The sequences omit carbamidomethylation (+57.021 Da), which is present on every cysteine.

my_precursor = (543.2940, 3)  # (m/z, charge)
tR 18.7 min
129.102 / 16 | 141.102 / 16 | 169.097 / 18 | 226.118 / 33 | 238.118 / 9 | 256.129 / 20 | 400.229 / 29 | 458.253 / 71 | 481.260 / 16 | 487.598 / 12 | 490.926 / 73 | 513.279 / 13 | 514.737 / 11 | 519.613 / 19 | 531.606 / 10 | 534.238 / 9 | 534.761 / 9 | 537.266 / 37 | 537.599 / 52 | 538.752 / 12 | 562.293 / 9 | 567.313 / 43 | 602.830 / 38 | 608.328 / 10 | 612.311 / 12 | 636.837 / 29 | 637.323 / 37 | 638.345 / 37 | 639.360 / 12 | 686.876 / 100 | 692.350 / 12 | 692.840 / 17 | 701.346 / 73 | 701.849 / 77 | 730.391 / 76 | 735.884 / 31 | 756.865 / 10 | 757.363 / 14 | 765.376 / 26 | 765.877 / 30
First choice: APSPAAPSRPGAPAAGPR
Match probability: 0.90
Modifications: none | Elemental formula: C70H114N24O21 | Monoisotopic mass: 1626.8590 Da | Matched intensity: 44% | Observed mass: 1626.860 Da
Peak assignments: 400.229 -> y4; 639.360 -> y7; 567.313 -> y12^2; 602.830 -> y13^2; 638.345 -> y14^2; 686.876 -> y15^2; 458.253 -> y15^3; 730.391 -> y16^2; 519.613 -> y17^3; 169.097 -> b2; 256.129 -> b3; 238.118 -> b3-18; 141.102 -> a2; 226.118 -> int PGA

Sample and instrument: Sample details: run type: standard. Note that fragmentation was by HCD. Material: synthetic peptides.